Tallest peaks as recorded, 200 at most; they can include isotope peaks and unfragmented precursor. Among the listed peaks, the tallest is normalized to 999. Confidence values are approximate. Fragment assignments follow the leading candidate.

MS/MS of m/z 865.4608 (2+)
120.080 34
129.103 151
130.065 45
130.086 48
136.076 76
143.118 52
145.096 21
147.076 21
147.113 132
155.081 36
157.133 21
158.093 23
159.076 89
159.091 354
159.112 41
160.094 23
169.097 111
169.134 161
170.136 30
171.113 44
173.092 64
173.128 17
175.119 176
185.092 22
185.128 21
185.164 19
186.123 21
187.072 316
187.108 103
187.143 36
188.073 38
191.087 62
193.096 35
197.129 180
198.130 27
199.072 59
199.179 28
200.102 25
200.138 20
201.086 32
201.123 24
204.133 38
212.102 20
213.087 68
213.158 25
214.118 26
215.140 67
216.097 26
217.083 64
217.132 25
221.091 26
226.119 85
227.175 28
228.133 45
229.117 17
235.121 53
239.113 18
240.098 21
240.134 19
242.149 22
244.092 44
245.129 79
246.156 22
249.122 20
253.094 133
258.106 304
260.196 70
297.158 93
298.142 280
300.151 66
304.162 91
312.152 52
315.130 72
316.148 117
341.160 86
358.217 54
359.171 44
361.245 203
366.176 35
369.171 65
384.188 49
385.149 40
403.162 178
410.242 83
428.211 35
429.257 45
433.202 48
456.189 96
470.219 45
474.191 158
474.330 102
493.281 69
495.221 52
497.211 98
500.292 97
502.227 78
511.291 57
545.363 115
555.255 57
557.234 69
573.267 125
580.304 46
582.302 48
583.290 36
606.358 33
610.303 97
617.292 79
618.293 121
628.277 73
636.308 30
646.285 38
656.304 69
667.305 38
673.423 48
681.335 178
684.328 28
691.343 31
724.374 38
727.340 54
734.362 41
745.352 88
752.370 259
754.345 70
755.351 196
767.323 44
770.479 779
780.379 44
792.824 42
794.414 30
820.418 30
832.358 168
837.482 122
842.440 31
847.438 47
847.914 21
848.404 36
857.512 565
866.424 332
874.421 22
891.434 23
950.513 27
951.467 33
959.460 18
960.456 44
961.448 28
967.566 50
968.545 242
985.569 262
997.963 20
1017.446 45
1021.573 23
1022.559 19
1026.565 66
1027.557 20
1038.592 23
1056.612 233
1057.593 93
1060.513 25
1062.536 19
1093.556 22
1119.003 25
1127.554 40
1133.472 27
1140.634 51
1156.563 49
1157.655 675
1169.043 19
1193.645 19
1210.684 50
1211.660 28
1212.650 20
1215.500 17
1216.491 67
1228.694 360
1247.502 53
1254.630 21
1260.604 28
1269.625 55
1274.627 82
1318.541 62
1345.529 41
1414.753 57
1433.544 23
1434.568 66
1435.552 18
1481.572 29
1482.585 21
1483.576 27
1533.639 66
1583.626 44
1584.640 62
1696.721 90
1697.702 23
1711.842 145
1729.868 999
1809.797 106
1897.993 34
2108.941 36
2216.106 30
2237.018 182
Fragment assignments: y8 (770.479) | y12 (1157.655) | y9 (857.512) | y13 (1228.694) | imm(W) (159.091) | b3-H2O (298.142) | y10 (985.569) | y10-NH3 (968.545) | y11 (1056.612) | y3 (361.245) | internal IT-H2O (197.129) | internal SEW (403.162) | y1-H2O (129.103) | y1 (147.113) | b5 (573.267) | b3 (316.148) | y5 (545.363) | b2-H2O (169.097) | b2 (187.108) | y4 (474.330) | internal PGAA (297.158) | b7 (745.352) | internal WAT-H2O (341.160) | internal PGA (226.119) | internal PGAAI (410.242) | b4 (502.227) | y2 (260.196) | b6-H2O (656.304) | y10^2+ (493.281) | internal IT (215.140) | internal AT (173.092) | internal SE (217.083) | internal SE-H2O (199.072) | b5-H2O (555.255) | y14 (1414.753) | internal PGAAIT (511.291) | b7-H2O (727.340) | y12-NH3 (1140.634) | y10-H2O (967.566) | y13-H2O (1210.684) | internal AQSP (384.188) | y1-NH3 (130.086) | y7 (673.423) | y9^2+ (429.257) | internal WAT (359.171) | b9 (960.456) | a2 (159.112) | internal SEW-H2O (385.149) | internal IT-CO (187.143) | internal PG (155.081) | y13-NH3 (1211.660) | internal QS (216.097) | internal AQ (200.102) | imm(W) 13C (160.094) | y11-H2O (1038.592) | internal SP (185.092) | internal AI (185.128) | internal AI-CO (157.133) | internal AT-CO (145.096)
Putative peptide: VSEWATAQSPGAAITLK (confident)
PTMs: none; Monoisotopic mass: 1728.9046 Da; Mass error: +1.4 ppm; Intensity explained: 44%; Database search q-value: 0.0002; Protein match: Secreted protein (SRIMR7_30095, A0ABY3Z7W2); Position in protein: 691-707; Species: Streptomyces rimosus; Order taken from the database: V1-S2, G11-A12

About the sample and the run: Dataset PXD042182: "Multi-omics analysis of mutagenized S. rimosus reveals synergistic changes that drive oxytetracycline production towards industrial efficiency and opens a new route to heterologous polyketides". Sample from Streptomyces rimosus subsp. rimosus. The sample: material: cells. Enzymatic digestion was performed using trypsin. The instrument in this experiment was Q Exactive HF. Multiply charged fragments may be listed at their singly charged m/z, since the data were charge-deconvoluted.